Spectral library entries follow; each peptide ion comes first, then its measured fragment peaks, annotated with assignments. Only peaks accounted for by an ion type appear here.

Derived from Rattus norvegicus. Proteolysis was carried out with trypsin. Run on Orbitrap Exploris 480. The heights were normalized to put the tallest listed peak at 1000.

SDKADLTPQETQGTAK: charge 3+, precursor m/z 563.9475
    129.102, 1000 "y1-H2O"
    480.243, 496 "y9++"
    734.368, 459 "y7"
    959.479, 331 "y9"
    147.113, 290 "y1"
    630.310, 267 "b6"
    605.325, 263 "y6"
    731.357, 227 "b7"
    862.426, 221 "y8"
    517.225, 200 "b5"
    376.219, 140 "y4"
    355.161, 112 "int. PQE"
    218.150, 94 "y2"
Posterior probability: 0.99

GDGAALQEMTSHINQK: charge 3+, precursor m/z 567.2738
    129.102, 1000 "y1-H2O"
    1198.557, 406 "y10-NH3"
    173.056, 362 "b2"
    230.077, 329 "b3"
    147.113, 304 "y1"
    1087.520, 281 "y9"
    958.478, 218 "y8"
    827.441, 213 "y7"
    726.391, 168 "y6"
    599.288, 159 "y10-H2O++"
    200.103, 155 "int. GAA"
    389.215, 152 "y3"
    145.061, 151 "a2"
Posterior probability: 0.99

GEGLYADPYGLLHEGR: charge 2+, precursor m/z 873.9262
    1041.548, 1000 "y9"
    244.093, 296 "b3"
    136.076, 267 "Imm-Y"
    1227.613, 189 "y11"
    329.182, 184 "a4"
    1156.574, 178 "y10"
    175.119, 160 "y1"
    1390.675, 138 "y12"
    781.434, 109 "y7"
    498.242, 104 "y4"
    187.071, 100 "b2"
    232.140, 100 "y2"
    521.279, 90 "y9++"
    357.177, 87 "b4"
    611.327, 82 "y5"
    350.134, 74 "int. YAD"
    492.245, 70 "a5"
    143.118, 65 "int. GL-CO"
    944.497, 55 "y8"
    361.183, 50 "y3"
    865.406, 45 "p-NH3++"
    171.113, 35 "int. GL"
    159.077, 35 "a2"
    334.176, 35 "int. GLY"
    695.844, 35 "y12++"
    520.240, 34 "b5"
Posterior probability: 0.99

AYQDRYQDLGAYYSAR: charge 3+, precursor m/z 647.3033
    136.076, 1000 "Imm-Y"
    787.373, 541 "y7"
    207.113, 438 "a2"
    1040.441, 318 "b8"
    1705.793, 295 "y14"
    496.252, 255 "y4"
    659.315, 247 "y5"
    730.350, 167 "y6"
    175.119, 124 "y1"
    333.188, 106 "y3"
    900.456, 92 "y8"
Posterior probability: 0.99

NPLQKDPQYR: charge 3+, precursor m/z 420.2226
    563.294, 1000 "y4"
    917.450, 481 "y7-NH3"
    175.119, 426 "y1"
    136.076, 305 "Imm-Y"
    282.150, 302 "y4++"
    466.241, 286 "y3"
    338.183, 257 "y2"
    806.416, 209 "y6"
    458.735, 201 "y7-H2O++"
    678.321, 189 "y5"
    195.077, 136 "b2-NH3"
    382.209, 121 "y9+++"
    934.475, 114 "y7"
Posterior probability: 0.99